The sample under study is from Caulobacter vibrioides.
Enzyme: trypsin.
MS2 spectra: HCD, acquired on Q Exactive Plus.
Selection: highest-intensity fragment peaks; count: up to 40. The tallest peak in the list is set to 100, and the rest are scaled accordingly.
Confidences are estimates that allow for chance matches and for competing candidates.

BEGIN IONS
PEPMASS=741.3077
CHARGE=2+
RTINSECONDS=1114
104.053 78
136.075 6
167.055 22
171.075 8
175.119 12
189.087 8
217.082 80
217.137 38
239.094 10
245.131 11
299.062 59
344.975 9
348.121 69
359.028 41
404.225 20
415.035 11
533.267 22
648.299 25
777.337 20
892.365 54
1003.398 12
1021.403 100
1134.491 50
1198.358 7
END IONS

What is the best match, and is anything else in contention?
TDMIEDEDETGAR 99%

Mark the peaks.
immonium M (104.053) | y1 (175.119) | a2 (189.087) | b2 (217.082) | internal-MI-CO (217.137) | internal-MI (245.131) | b3 (348.121) | y4 (404.225) | y5 (533.267) | y6 (648.299) | y7 (777.337) | y8 (892.365) | y9-H2O (1003.398) | y9 (1021.403) | y10 (1134.491)

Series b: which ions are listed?
b2 and b3.

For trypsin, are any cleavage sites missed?
No missed sites.

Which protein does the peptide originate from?
Multidrug resistance ABC transporter, ATP-binding and permease components (CCNA_03533, A0A0H3CF72), residues 2 to 14.